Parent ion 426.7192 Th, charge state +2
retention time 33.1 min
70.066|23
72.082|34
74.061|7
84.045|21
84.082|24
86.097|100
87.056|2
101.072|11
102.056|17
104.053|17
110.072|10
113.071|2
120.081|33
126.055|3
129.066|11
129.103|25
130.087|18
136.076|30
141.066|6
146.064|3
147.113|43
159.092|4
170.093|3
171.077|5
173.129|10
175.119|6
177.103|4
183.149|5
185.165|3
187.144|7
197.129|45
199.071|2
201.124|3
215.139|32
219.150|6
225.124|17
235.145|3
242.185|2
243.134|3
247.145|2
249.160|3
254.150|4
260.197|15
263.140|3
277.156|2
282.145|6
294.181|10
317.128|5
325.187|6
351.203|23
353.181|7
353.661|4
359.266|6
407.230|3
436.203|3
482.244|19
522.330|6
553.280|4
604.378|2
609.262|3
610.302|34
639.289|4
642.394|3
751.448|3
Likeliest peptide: ELGAMGFK (99%)
Mods: none; Share of listed intensity explained: 62%; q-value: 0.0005; Neutral mass: 851.424 Da; Residues whose order the peaks leave open: E1-L2
Matched peaks:
mz,ion
84.045,Imm-E-H2O
84.082,Imm-K-NH3
86.097,Imm-L/I
101.072,internal GA-CO
102.056,a1
104.053,Imm-M
120.081,Imm-F
129.066,internal GA
129.103,y1-H2O
130.087,y1-NH3
147.113,y1
215.139,a2
225.124,b2-H2O
243.134,b2
277.156,y2-NH3
282.145,b3-H2O
294.181,y2
317.128,internal GAMG
351.203,y3
353.181,b4-H2O
482.244,y4
553.280,y5
610.302,y6

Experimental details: Cleavage enzyme: trypsin. Fragmentation = HCD.